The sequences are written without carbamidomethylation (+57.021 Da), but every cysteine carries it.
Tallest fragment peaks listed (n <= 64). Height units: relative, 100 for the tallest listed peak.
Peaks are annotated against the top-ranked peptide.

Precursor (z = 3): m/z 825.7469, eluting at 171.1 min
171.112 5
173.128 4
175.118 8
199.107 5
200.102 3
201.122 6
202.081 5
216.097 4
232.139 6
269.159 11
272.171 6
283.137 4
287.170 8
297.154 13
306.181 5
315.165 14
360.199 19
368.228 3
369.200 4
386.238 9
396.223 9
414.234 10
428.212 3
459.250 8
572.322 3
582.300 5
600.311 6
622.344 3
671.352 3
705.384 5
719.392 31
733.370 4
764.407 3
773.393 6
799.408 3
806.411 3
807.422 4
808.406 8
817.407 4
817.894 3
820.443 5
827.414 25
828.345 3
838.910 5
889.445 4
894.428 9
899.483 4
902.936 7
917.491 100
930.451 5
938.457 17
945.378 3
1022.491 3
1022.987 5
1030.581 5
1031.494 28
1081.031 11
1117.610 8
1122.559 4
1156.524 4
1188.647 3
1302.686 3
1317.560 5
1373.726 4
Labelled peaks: 175.118 y1, 232.139 y2, 369.200 y3, 622.344 y6, 719.392 y7, 360.199 y7²⁺, 820.443 y8, 917.491 y9, 459.250 y9²⁺, 1030.581 y10, 1117.610 y11, 1188.647 y12, 1302.686 y13, 1373.726 y14, 773.393 y16²⁺, 838.910 y17²⁺, 902.936 y18²⁺, 938.457 y19²⁺, 1031.494 y20²⁺, 1081.031 y21²⁺, 202.081 b3, 315.165 b4, 414.234 b5, 600.311 b6, 671.352 b7, 799.408 b8, 930.451 b9, 899.483 y9-H2O, 894.428 y18-NH3²⁺, 1022.491 y20-H2O²⁺, 1022.987 y20-NH3²⁺, 297.154 b4-H2O, 396.223 b5-H2O, 582.300 b6-H2O, 287.170 a4, 386.238 a5, 171.112 internal-PT-CO, 173.128 internal-SI-CO, 199.107 internal-PT, 200.102 internal-AQ, 201.122 internal-SI
Proposed peptide: GGSIVWAQMGDANASIPTPGPVHGR (firm)
Molecular formula: C107H167N33O33S
Monoisotopic mass: 2474.2125 Da
Mass error: +2.6 ppm
Explained intensity: 77%
Bond coverage: 19 of 24
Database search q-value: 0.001
Measured neutral mass: 2474.219 Da
Order not shown by the fragments: G1-S3, G10-D11, G20-V22

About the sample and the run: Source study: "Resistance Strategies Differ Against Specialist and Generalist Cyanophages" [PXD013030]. Sample conditions: organism: Synechococcus; treatment: cyanophage infection. The digesting enzyme was trypsin. Instrument = Q Exactive; fragmentation = HCD.